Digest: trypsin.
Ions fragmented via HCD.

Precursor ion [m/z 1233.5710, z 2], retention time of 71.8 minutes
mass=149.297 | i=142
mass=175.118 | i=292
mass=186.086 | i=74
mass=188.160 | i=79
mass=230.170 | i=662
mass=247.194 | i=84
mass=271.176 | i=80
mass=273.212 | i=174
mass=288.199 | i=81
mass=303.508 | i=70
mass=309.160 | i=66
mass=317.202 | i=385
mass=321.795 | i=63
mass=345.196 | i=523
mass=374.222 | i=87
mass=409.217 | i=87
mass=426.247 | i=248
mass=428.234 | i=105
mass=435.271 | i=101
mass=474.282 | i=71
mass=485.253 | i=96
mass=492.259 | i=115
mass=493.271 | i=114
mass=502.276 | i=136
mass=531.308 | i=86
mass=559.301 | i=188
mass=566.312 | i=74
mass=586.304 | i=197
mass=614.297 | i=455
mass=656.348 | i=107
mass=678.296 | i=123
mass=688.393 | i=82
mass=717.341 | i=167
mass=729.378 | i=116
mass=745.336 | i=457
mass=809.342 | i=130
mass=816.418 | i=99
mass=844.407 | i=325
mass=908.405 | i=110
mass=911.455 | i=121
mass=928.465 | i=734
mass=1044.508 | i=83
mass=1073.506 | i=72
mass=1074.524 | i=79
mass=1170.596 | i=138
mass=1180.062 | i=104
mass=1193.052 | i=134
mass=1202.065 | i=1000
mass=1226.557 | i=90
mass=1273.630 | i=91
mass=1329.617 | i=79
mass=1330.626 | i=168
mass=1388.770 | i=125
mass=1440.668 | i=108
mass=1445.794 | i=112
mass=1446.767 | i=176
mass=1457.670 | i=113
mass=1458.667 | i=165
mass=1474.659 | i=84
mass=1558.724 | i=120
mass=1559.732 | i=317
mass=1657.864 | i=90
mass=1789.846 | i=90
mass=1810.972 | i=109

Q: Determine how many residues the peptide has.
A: 19 residues long.

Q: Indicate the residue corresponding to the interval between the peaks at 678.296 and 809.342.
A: Gap of 131.046 observed, consistent with residue mass 131.040 for methionine (M).

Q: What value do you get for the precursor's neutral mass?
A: That works out to 2465.127 Da: (m/z − 1.00728) × 2.

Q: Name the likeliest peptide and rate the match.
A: [TMT6plex]-DM[Oxidation]GEMVTQGQTDAQYMFLR (firm)

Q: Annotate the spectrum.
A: 175.118 [y1], 230.170 [tag ion], 271.176 [y2-NH3], 288.199 [y2], 317.202 [a1], 345.196 [b1], 428.234 [b2-CH4SO], 435.271 [y3], 485.253 [b3-CH4SO], 566.312 [y4], 614.297 [b4-CH4SO], 678.296 [b4], 729.378 [y5], 745.336 [b5-CH4SO], 809.342 [b5], 844.407 [b6-CH4SO], 908.405 [b6], 911.455 [y7-NH3], 928.465 [y7], 1073.506 [b8-CH4SO], 1329.617 [y11], 1440.668 [y12-NH3], 1457.670 [y12], 1458.667 [y12 isotope], 1474.659 [b12-CH4SO], 1558.724 [y13]

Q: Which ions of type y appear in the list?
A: y1, y2, y3, y4, y5, y7, y11, y12 and y13.

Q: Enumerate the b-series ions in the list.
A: b1, b4, b5 and b6.